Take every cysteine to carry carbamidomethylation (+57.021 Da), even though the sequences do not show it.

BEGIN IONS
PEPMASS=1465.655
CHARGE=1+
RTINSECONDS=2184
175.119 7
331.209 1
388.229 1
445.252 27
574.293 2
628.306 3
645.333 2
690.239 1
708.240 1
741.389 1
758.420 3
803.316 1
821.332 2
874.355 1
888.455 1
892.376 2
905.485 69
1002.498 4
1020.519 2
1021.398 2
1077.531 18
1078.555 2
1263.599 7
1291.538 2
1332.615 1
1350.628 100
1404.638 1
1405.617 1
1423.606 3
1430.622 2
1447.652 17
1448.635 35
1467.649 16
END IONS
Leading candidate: DSGEGDFLAEGGGVR 0.99
Share of listed intensity explained: 92%; Bond coverage: 12 of 14; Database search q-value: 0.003; Protein: Fibrinogen alpha chain (FGA, P02671)
Fragment assignments: 175.119 = y1 | 331.209 = y3 | 388.229 = y4 | 445.252 = y5 | 574.293 = y6 | 628.306 = y7-NH3 | 645.333 = y7 | 690.239 = b7-H2O | 708.240 = b7 | 741.389 = y8-NH3 | 758.420 = y8 | 803.316 = b8-H2O | 821.332 = b8 | 874.355 = b9-H2O | 888.455 = y9-NH3 | 892.376 = b9 | 905.485 = y9 | 1002.498 = y10-H2O | 1020.519 = y10 | 1077.531 = y11 | 1263.599 = y13 | 1291.538 = b14 | 1332.615 = y14-H2O | 1350.628 = y14 | 1447.652 = prec-H2O | 1448.635 = prec-NH3

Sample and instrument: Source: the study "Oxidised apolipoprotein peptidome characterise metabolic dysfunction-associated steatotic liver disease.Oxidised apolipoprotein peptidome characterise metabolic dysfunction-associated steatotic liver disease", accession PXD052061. In terms of species, the sample is from Homo sapiens. Conditions of this sample: material: serum. Measurement was carried out with no protease digestion. Instrument of acquisition: Q Exactive.